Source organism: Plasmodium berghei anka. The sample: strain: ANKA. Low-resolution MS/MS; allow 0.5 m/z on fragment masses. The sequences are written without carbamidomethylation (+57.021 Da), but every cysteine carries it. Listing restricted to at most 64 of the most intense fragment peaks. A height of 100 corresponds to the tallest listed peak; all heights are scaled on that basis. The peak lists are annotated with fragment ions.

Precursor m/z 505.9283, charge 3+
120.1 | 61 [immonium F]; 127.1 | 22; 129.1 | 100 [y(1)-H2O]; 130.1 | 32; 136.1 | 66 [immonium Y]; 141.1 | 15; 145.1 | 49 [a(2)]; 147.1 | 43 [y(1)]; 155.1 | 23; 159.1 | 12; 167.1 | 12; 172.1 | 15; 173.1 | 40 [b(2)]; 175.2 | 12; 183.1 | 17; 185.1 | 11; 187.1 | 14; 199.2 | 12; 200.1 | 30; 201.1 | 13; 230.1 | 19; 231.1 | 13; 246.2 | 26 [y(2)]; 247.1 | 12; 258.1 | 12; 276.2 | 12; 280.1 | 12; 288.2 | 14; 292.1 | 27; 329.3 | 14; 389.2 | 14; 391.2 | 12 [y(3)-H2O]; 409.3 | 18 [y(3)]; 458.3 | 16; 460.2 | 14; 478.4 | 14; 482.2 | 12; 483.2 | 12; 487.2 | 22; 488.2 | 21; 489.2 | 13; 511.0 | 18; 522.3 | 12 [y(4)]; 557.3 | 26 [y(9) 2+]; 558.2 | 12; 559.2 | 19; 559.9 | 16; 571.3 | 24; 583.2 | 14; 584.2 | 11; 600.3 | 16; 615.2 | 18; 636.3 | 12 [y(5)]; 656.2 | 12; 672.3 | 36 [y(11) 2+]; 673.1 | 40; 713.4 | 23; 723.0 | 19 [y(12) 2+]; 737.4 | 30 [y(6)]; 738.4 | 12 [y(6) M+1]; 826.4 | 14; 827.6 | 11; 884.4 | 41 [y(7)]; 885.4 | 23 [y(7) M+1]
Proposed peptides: {"ATN(deam)DTKFTNLYVK": "98%"}
PTMs: deamidation on N3; Calculated monoisotopic mass: 1514.7617 Da; Share of listed intensity explained: 45%; Order not shown by the fragments: N3-D4, T5-K6